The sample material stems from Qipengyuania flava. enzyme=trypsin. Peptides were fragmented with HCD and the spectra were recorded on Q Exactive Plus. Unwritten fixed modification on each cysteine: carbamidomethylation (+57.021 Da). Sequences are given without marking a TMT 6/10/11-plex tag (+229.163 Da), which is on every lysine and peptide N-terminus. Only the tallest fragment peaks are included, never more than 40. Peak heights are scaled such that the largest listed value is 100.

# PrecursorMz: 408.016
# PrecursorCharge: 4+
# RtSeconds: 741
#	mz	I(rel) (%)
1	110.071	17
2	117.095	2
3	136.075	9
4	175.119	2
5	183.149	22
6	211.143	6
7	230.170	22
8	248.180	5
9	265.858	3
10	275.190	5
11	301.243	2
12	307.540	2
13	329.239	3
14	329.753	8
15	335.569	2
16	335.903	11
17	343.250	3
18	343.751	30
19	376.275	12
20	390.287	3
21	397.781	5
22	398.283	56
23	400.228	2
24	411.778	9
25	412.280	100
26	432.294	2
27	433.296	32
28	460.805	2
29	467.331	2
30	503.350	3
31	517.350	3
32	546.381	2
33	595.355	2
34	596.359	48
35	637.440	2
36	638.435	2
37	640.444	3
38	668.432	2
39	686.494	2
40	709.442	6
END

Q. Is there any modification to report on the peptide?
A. Nope.

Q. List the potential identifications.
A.
1) VKHPLYGK, 99%

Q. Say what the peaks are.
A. 412.280: b3²⁺ | 596.359: y3 | 433.296: y2 | 343.751: b2²⁺ | 183.149: int(PL-CO) | 230.170: tag ion | 110.071: imm. H | 376.275: y1 | 136.075: imm. Y | 709.442: y4 | 211.143: int(PL) | 275.190: b3³⁺ | 329.239: b1 | 517.350: b5²⁺ | 301.243: a1 | 307.540: b4³⁺ | 686.494: b2 | 460.805: b4²⁺

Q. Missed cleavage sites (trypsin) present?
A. Total missed: 1 (after K2).